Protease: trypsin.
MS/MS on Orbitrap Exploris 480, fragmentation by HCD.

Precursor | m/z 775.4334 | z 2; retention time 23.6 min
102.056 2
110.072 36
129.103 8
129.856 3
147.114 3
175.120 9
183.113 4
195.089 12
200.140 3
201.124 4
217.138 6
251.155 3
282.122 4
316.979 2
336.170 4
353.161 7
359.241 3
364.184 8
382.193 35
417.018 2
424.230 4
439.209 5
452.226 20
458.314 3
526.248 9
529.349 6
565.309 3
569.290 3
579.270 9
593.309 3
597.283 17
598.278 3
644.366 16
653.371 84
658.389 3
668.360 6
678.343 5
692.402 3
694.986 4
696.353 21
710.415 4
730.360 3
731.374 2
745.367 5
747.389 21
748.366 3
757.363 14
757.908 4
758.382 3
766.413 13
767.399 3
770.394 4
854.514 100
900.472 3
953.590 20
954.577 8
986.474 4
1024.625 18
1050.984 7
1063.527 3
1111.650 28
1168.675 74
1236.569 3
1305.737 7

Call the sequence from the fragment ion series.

The neutral mass is 1548.852 Da for the 2+ precursor at m/z 775.4334.

Stepping through the y ions from the C-terminus, beginning from water plus a proton (19.018):
y1 175.120: +156.102 = R
y3 359.241: +184.121 = a gap that may be A + L/I (this step gives no order)
y4 458.314: +99.073 = V
y5 529.349: +71.035 = A
y6 658.389: +129.040 = E
y8 854.514: +196.125 = a gap that may be P + V (this step gives no order)
y9 953.590: +99.076 = V
y10 1024.625: +71.035 = A
y11 1111.650: +87.025 = S
y12 1168.675: +57.025 = G
y13 1305.737: +137.062 = H
Going from the last y ion to the whole peptide (MH+): 244.12 = a gap that may be F + P, or L/I + M (this step gives no order)

We read the b series from the N-terminus, starting from a proton (1.007):
b 382.193: +381.186 = a gap, not read here
b 439.209: +57.016 = G
b 526.248: +87.039 = S
b 597.283: +71.035 = A
b 696.353: +99.070 = V

That gives <244.12>HGSAV<196.125>EAV<184.121>R; these steps do not settle the rest.

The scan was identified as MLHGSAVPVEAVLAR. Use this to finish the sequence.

- ML: calculated 244.125, observed 244.12
- PV: calculated 196.121, observed 196.125
- LA: calculated 184.121, observed 184.121
Peptide mass: 1548.845 Da (calculated).

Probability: 0.99
Identified fragments:
  854.514 y8
  653.371 y13^2+
  1168.675 y12
  110.072 H immonium
  382.193 b3
  1111.650 y11
  696.353 b7
  953.590 y9
  1024.625 y10
  597.283 b6
  644.366 y13-H2O^2+
  195.089 int(HG)
  579.270 b6-H2O
  175.120 y1
  526.248 b5
  364.184 b3-H2O
  353.161 int(HGSA)
  1305.737 y13
  529.349 y5
  217.138 a2
  668.360 a7
  439.209 b4
  678.343 b7-H2O
  282.122 int(HGS)
  569.290 a6
  658.389 y6
  458.314 y4
  359.241 y3
  102.056 E immonium